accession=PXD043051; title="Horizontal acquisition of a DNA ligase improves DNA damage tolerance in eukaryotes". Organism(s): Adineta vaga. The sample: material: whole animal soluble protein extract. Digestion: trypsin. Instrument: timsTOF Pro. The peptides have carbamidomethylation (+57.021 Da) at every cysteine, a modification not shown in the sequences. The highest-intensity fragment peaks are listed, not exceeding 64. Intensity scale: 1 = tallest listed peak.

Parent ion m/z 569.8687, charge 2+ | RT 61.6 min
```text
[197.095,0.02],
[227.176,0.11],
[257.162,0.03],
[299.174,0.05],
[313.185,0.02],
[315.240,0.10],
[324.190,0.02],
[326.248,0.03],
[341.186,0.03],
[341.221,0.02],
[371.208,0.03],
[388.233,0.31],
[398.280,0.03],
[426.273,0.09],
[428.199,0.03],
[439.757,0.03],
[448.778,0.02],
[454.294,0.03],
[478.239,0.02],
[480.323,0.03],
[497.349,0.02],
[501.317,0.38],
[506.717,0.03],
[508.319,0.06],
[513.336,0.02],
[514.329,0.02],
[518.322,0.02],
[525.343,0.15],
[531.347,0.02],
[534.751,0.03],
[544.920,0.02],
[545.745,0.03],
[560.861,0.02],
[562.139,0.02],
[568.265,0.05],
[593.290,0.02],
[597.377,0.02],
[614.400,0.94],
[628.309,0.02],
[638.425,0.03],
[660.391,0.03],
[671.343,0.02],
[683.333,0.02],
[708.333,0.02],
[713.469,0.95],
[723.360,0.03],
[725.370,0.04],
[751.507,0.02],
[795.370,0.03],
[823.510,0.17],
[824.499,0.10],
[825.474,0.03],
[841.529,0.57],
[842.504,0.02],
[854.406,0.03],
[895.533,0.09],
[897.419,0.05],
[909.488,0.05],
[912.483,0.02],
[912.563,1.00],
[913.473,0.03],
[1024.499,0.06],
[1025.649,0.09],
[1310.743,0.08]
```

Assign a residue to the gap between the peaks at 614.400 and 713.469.
gap=99.069; residue=valine (V); residue mass=99.068

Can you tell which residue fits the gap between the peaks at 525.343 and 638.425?
With a residue mass of 113.084, leucine or isoleucine (L/I) matches the gap of 113.082.

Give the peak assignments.
y(4) = 388.233, y(5) +I = 501.317, y(6) +I = 614.400, y(7) +V = 713.469, y(8) +Q = 841.529, y(9) +A = 912.563, y(10) +L = 1025.649, b(2) +LL = 227.176, b(4) +AQ = 426.273, b(5) +V = 525.343, b(6) +I = 638.425, b(7) +I = 751.507, y(2)-NH3 = 257.162, y(4)-NH3 = 371.208, y(6)-NH3 = 597.377, y(8)-NH3 = 824.499, y(9)-NH3 = 895.533, b(5)-NH3 = 508.319, a(4) = 398.280, a(5) = 497.349, parent-H2O++ = 560.861, int. AQV = 299.174, int. LAQ = 313.185, int. VII = 326.248, int. QVI = 341.221

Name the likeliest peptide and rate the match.
LLAQVIIGGVR
Estimated confidence: 0.99

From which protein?
VWFA domain-containing protein (EDS130_LOCUS25992, A0A814S9D7, Adineta ricciae), residues 209 to 219; the same sequence is also encoded elsewhere (other genes: 1).

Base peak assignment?
The ion y(9) accounts for m/z 912.563: the last 9 residues (AQVIIGGVR), charge 1+.

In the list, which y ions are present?
y4, y5, y6, y7, y8, y9 and y10.